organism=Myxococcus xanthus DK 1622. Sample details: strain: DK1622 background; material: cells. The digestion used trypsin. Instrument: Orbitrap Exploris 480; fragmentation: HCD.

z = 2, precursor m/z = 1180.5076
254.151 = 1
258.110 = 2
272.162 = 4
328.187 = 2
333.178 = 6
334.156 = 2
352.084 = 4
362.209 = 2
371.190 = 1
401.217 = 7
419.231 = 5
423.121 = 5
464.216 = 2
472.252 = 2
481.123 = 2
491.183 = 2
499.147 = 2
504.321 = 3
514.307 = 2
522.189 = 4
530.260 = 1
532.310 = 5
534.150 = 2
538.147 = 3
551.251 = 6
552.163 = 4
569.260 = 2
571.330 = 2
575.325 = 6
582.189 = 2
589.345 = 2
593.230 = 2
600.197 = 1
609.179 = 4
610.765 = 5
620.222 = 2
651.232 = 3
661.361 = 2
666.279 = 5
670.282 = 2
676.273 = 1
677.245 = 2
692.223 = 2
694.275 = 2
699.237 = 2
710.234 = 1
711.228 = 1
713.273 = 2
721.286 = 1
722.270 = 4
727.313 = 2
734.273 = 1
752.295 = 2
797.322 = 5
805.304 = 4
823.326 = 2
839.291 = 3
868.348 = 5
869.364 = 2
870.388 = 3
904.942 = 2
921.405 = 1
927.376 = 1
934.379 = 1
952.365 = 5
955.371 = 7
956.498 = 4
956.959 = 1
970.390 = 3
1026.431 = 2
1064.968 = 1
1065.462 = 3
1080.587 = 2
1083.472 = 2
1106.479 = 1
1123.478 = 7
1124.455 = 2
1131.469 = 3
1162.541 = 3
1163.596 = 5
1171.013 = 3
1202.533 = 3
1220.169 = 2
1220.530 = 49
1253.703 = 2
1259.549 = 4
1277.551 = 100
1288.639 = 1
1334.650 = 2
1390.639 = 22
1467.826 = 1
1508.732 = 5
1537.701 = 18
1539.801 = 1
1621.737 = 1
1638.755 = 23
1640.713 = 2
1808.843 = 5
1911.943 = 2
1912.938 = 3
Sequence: AC[Trioxidation]EAEGLTFIGPPASAMDSMGEK (confidence 0.85)
Elemental formula: C97H154N24O38S3; Explained intensity: 71%; Bonds covered: 18 of 22; Protein: Propionyl-CoA carboxylase, alpha subunit (pccA, Q1DDA2); Precursor neutral mass: 2359.001 Da; Residues the ladder does not order: A1-E3, G21-K23
Peak identities: {"int. GLT-H2O": 254.151, "int. AEG": 258.110, "int. GLT": 272.162, "y3": 333.178, "b3": 352.084, "int. LTF": 362.209, "int. GLTF": 419.231, "b4": 423.121, "y4": 464.216, "int. C[Trioxidation]EAE": 481.123, "b5-H2O": 534.150, "y5": 551.251, "b5": 552.163, "b6": 609.179, "y12(2+)": 610.765, "y6": 666.279, "a7": 694.275, "b7": 722.270, "y7": 797.322, "b8-H2O": 805.304, "b8": 823.326, "y8": 868.348, "y18(2+)": 904.942, "b9-H2O": 952.365, "y9": 955.371, "b9": 970.390, "y10": 1026.431, "b10-H2O": 1065.462, "b10": 1083.472, "y11": 1123.478, "y12-H2O": 1202.533, "y12": 1220.530, "y13-H2O": 1259.549, "y13": 1277.551, "y14": 1390.639, "y15": 1537.701, "y16-NH3": 1621.737, "y16": 1638.755, "y18": 1808.843}